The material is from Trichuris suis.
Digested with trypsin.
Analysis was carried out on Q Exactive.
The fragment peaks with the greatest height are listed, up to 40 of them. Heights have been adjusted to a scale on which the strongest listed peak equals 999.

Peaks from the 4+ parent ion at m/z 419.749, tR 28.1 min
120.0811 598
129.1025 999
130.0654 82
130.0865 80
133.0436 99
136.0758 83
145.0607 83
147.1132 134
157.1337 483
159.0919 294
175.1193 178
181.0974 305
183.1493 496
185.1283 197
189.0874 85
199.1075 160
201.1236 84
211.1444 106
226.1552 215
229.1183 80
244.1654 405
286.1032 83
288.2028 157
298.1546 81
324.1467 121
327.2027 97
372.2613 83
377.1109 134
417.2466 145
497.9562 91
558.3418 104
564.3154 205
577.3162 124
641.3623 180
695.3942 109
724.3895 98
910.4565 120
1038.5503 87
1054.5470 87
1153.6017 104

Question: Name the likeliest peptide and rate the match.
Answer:
1. LAPIKVEVMHWKPK | 99%

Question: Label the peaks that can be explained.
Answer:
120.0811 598 ?
129.1025 999 y1-H2O
130.0654 82 ?
130.0865 80 y1-NH3
133.0436 99 ?
136.0758 83 ?
145.0607 83 ?
147.1132 134 y1
157.1337 483 a2
159.0919 294 imm W
175.1193 178 ?
181.0974 305 ?
183.1493 496 ?
185.1283 197 b2
189.0874 85 ?
199.1075 160 ?
201.1236 84 ?
211.1444 106 ?
226.1552 215 y2-H2O
229.1183 80 ?
244.1654 405 y2
286.1032 83 ?
288.2028 157 ?
298.1546 81 ?
324.1467 121 ?
327.2027 97 ?
372.2613 83 y3
377.1109 134 ?
417.2466 145 ?
497.9562 91 y12+++
558.3418 104 y4
564.3154 205 ?
577.3162 124 y9++
641.3623 180 y10++
695.3942 109 y5
724.3895 98 ?
910.4565 120 ?
1038.5503 87 ?
1054.5470 87 y8
1153.6017 104 ?